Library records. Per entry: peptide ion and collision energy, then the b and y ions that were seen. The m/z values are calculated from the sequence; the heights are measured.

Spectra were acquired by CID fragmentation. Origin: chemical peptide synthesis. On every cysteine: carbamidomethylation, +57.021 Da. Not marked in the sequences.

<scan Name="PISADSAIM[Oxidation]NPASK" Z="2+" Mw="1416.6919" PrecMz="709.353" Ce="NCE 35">
<MZ>211.144 234.145 298.176 305.182 369.213 388.702 402.235 484.240 516.278 525.250 560.769 571.272 604.285 642.309 660.827 663.313 755.393 776.397 847.434 902.429 934.466 1016.472 1049.493 1113.525 1120.530 1184.562 1207.562 1271.594 1320.646</MZ>
<intensity>60 50 100 20 80 30 230 360 280 20 20 90 60 150 60 470 150 460 270 120 569 130 340 10 210 90 999 70 20</intensity>
<ann>"b2" "y2" "b3" "y3" "b4" "y7(2+)" "y4" "b5" "y5" "y10(2+)" "y11(2+)" "b6" "y12(2+)" "b7" "y13(2+)" "y6" "b8" "y7" "y8" "b9" "y9" "b10" "y10" "b11" "y11" "b12" "y12" "b13" "y13"</ann>
</scan>

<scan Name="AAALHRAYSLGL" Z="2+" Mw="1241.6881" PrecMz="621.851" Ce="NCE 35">
<MZ>189.123 214.119 302.207 310.685 327.203 346.204 389.239 390.224 427.735 458.754 464.262 471.251 515.296 527.793 550.814 552.303 556.304 586.333 691.400 779.441 854.463 916.500 941.495 1029.584 1054.579 1100.621 1111.601</MZ>
<intensity>54 107 64 21 43 86 118 21 344 161 226 559 279 817 387 97 999 193 215 387 774 644 140 86 97 54 43</intensity>
<ann>"y2" "b3" "y3" "b6(2+)" "b4" "b7(2+)" "y4" "y7(2+)" "b8(2+)" "y8(2+)" "b5" "b9(2+)" "y9(2+)" "b10(2+)" "y10(2+)" "y5" "b11(2+)" "y11(2+)" "b7" "y7" "b8" "y8" "b9" "y9" "b10" "y10" "b11"</ann>
</scan>

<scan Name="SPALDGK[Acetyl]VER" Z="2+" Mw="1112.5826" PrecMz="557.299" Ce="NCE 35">
<MZ>175.119 185.092 256.129 304.162 369.213 373.196 403.230 429.738 465.256 470.243 484.240 513.783 541.262 573.336 630.357 711.367 745.384 810.436 858.468 929.505 939.478</MZ>
<intensity>50 80 290 100 230 10 120 60 130 10 300 230 30 50 470 50 999 70 330 220 90</intensity>
<ann>"y1" "b2" "b3" "y2" "b4" "y6(2+)" "y3" "y7(2+)" "y8(2+)" "b9(2+)" "b5" "y9(2+)" "b6" "y4" "y5" "b7" "y6" "b8" "y7" "y8" "b9"</ann>
</scan>

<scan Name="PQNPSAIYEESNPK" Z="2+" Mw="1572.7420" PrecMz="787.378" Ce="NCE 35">
<MZ>226.119 244.166 340.162 358.208 437.214 445.241 490.240 524.246 574.283 595.283 617.801 674.823 703.326 708.367 738.852 866.389 871.431 979.473 1000.473 1050.510 1129.516 1137.542 1216.548 1234.595 1330.591 1348.638 1427.644</MZ>
<intensity>80 30 310 40 30 60 40 40 90 60 30 100 130 170 90 470 40 200 50 90 20 80 20 999 80 609 10</intensity>
<ann>"b2" "y2" "b3" "y3" "b4" "y4" "y8(2+)" "b5" "y5" "b6" "y11(2+)" "y12(2+)" "y6" "b7" "y13(2+)" "y7" "b8" "y8" "b9" "y9" "b10" "y10" "b11" "y11" "b12" "y12" "b13"</ann>
</scan>

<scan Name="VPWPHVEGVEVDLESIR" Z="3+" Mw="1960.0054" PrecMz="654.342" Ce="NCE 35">
<MZ>288.203 309.184 358.698 366.698 375.235 383.208 416.232 423.219 451.730 480.261 501.264 504.278 530.288 558.798 565.785 615.319 617.362 623.320 672.833 716.388 729.375 732.389 741.383 789.910 793.896 831.457 837.412 845.430 882.949 893.954 902.452 931.476 960.500 1001.520 1059.568 1116.589 1130.563 1229.631 1245.632 1344.701</MZ>
<intensity>50 30 20 20 310 30 80 60 260 30 180 609 20 20 939 769 659 90 440 100 320 999 80 150 290 529 90 70 280 50 140 160 330 220 10 50 230 20 20 30</intensity>
<ann>"y2" "y5(2+)" "b6(2+)" "y6(2+)" "y3" "b3" "y7(2+)" "b7(2+)" "b8(2+)" "b4" "b9(2+)" "y4" "y9(2+)" "y10(2+)" "b10(2+)" "b11(2+)" "y5" "y11(2+)" "b12(2+)" "b6" "b13(2+)" "y6" "y13(2+)" "y14(2+)" "b14(2+)" "y7" "b15(2+)" "b7" "y15(2+)" "b16(2+)" "b8" "y16(2+)" "y8" "b9" "y9" "y10" "b10" "b11" "y11" "y12"</ann>
</scan>

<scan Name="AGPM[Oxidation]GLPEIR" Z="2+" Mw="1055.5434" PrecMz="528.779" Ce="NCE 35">
<MZ>175.119 288.203 373.154 430.175 464.750 493.260 514.298 543.260 627.382 684.404 769.355 831.439 882.439 928.492</MZ>
<intensity>10 120 60 30 999 110 450 200 40 190 60 30 20 10</intensity>
<ann>"y1" "y2" "b4" "b5" "y8(2+)" "y9(2+)" "y4" "b6" "y5" "y6" "b8" "y7" "b9" "y8"</ann>
</scan>

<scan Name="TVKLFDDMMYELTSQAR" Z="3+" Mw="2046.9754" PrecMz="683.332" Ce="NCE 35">
<MZ>246.156 329.218 338.193 374.215 402.714 410.216 442.302 461.247 475.736 484.246 541.256 549.766 562.294 589.371 615.286 622.788 672.800 675.378 687.309 704.398 730.313 743.851 794.375 803.847 804.421 819.425 837.891 860.389 901.921 924.437 937.439 950.465 967.484 1081.506 1098.525 1229.565 1244.569 1373.612 1459.619 1486.696</MZ>
<intensity>330 50 50 370 40 40 30 819 40 120 60 70 999 50 30 240 40 480 20 110 190 390 599 30 310 130 110 10 619 60 380 110 190 220 30 10 80 70 30 20</intensity>
<ann>"y2" "b3" "y6(2+)" "y3" "y7(2+)" "b7(2+)" "b4" "y4" "b8(2+)" "y8(2+)" "b9(2+)" "y9(2+)" "y5" "b5" "y10(2+)" "b10(2+)" "y11(2+)" "y6" "b11(2+)" "b6" "y12(2+)" "b12(2+)" "b13(2+)" "y13(2+)" "y7" "b7" "b14(2+)" "y14(2+)" "b15(2+)" "y15(2+)" "b16(2+)" "b8" "y8" "b9" "y9" "y10" "b10" "b11" "y12" "b12"</ann>
</scan>

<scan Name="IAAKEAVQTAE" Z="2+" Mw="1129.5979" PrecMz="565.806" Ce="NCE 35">
<MZ>185.128 219.098 256.166 320.145 384.261 406.237 448.204 456.761 473.746 492.280 509.264 513.303 547.272 584.340 618.309 683.409 747.352 811.467 875.447 912.515 946.484 983.552 1017.521</MZ>
<intensity>45 136 30 197 76 30 863 333 106 999 45 61 469 272 30 772 45 590 30 303 182 303 30</intensity>
<ann>"b2" "y2" "b3" "y3" "b4" "b8(2+)" "y4" "b9(2+)" "y9(2+)" "b10(2+)" "y10(2+)" "b5" "y5" "b6" "y6" "b7" "y7" "b8" "y8" "b9" "y9" "b10" "y10"</ann>
</scan>